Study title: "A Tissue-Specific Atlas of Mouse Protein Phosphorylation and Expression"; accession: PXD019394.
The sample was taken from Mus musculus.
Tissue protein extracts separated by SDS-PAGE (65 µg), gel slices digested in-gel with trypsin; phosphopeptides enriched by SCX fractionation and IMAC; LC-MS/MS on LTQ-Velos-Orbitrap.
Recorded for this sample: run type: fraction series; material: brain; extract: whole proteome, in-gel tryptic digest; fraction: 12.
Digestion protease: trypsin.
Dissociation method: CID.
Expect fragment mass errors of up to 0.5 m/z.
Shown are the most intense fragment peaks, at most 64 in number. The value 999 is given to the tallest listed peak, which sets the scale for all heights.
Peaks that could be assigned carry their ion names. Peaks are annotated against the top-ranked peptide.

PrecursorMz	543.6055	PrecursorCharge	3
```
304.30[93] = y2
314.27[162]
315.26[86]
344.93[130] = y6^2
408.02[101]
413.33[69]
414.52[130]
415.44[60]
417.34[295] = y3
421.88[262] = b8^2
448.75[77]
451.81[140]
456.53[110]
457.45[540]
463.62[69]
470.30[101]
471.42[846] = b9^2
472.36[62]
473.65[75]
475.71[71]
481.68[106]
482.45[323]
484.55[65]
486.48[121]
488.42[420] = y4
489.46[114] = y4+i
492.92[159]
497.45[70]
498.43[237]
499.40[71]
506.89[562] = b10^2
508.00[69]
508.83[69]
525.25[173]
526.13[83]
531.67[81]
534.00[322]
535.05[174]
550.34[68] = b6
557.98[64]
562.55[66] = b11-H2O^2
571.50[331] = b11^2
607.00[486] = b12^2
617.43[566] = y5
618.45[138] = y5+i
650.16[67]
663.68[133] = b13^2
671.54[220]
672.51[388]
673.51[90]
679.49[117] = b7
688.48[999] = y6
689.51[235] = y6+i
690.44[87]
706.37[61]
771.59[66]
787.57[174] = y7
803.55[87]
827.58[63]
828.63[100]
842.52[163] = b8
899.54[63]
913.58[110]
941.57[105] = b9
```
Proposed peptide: [Carbamidomethyl]-IGGHGAEYVAEALER, long shot or IGGH[Carbamidomethyl]GAEYVAEALER, long shot or IGGHGAE[Carbamidomethyl]YVAEALER, long shot
Same sequence; the site is what is uncertain.
Precursor neutral mass: 1627.795 Da